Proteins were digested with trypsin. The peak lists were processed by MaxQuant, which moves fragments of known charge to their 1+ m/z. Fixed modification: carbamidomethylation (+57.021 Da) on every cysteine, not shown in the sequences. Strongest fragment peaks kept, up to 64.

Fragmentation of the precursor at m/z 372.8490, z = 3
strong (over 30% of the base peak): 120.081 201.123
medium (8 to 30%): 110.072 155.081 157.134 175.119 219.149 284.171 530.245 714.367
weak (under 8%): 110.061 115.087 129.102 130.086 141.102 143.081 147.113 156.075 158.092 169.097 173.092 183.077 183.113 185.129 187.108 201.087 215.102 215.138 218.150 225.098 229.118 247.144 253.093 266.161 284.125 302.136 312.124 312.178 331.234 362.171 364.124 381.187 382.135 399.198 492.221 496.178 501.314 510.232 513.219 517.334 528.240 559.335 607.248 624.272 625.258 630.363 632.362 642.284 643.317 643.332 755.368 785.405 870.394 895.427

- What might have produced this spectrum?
    FVDLNEDHK [99%]

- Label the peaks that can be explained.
  - 110.072: H immonium
- 120.081: F immonium
- 129.102: y(1)-H2O
- 130.086: y(1)-NH3
- 147.113: y(1)
- 187.108: VD-CO internal
- 201.123: DL-CO internal
- 215.102: VD internal
- 219.149: a(2)
- 225.098: DH-CO internal
- 229.118: DL internal
- 247.144: b(2)
- 253.093: DH internal
- 266.161: y(2)-H2O
- 284.171: y(2)
- 362.171: b(3)
- 364.124: EDH-H2O internal
- 381.187: y(3)-H2O
- 382.135: EDH internal
- 399.198: y(3)
- 496.178: NEDH internal
- 510.232: y(4)-H2O
- 528.240: y(4)
- 624.272: y(5)-H2O
- 625.258: y(5)-NH3
- 642.284: y(5)
- 755.368: y(6)
- 870.394: y(7)

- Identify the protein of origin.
  Flavin reductase (NADPH) (LOC118275414, A0A9R0DDL5, Spodoptera frugiperda), residues 122 to 130; the same sequence is also encoded elsewhere (other genes: 1).